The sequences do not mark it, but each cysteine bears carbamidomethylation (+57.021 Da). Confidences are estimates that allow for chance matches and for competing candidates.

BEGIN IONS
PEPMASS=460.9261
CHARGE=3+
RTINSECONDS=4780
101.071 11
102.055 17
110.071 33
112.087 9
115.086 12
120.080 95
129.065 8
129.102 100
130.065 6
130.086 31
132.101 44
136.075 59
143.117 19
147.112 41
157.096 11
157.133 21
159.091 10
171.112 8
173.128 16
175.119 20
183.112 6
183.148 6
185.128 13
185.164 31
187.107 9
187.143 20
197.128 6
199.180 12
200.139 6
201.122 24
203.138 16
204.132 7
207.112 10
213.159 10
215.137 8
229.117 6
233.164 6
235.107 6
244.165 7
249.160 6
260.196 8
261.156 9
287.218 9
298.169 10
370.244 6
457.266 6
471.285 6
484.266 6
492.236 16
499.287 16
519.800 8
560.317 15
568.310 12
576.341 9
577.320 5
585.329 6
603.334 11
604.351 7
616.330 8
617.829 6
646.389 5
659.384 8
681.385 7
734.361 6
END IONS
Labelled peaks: 147.112 -> y1 +K, 204.132 -> y2 +G, 261.156 -> y3 +G, 560.317 -> y5 +WL, 659.384 -> y6 +V, 213.159 -> b2 +IV, 617.829 -> b12^2, 129.102 -> y1-H2O, 130.086 -> y1-NH3, 187.107 -> y2-NH3, 185.164 -> a2, 110.071 -> imm(H), 159.091 -> imm(W)
Match: IVGVTDHVWLGGK, firm, 99%
Formula: C64H101N17O17
Mass error: +0.2 ppm
Share of listed intensity explained: 31%
Bond coverage: 6 of 12
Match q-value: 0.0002
Observed mass: 1379.756 Da
Residues whose order the peaks leave open: I1-V2, G3-H7, W9-L10

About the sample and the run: Experimental condition: organism: Homo sapiens; material: dental calculus (archaeological). Digestion protease: trypsin. Spectra were recorded on Q Exactive Plus using HCD fragmentation.